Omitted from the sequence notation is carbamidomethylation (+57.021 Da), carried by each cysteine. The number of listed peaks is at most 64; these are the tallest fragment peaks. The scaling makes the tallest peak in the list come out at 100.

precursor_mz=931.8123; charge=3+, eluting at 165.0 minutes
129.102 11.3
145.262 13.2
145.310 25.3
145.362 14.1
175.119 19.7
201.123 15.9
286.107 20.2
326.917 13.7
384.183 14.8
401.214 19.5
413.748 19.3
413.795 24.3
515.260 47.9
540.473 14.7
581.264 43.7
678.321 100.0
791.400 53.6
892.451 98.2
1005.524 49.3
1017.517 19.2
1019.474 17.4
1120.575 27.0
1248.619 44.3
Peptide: VEQDTETKITISSLQDLTLYNPER (high, 90%)
Mods: none
Calculated monoisotopic mass: 2792.4080 Da
Precursor error: +2.5 ppm
Intensity explained: 67%
Protein: Insulin-like growth factor 2 mRNA-binding protein 1 (IGF2BP1, Q9NZI8)
Residues: 302-325
Taxon: Homo sapiens
Observed mass: 2792.415 Da
Order taken from the database: V1-L14, P22-E23
Matched peaks: y1 (175.12); y3 (401.21); y4 (515.26); y5 (678.32); y6 (791.40); y7 (892.45); y8 (1005.52); y9 (1120.58); y10 (1248.62); y3-NH3 (384.18); a2 (201.12)

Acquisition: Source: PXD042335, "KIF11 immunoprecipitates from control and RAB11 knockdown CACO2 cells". This one is from Homo sapiens. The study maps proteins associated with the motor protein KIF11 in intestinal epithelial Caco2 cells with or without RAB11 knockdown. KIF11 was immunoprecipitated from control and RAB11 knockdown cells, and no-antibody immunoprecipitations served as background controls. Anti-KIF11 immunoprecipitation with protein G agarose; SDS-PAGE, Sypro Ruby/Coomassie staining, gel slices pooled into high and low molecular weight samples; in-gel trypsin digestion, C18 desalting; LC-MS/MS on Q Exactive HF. The peptides come from proteins digested with trypsin. Instrument: Q Exactive HF; fragmentation: HCD.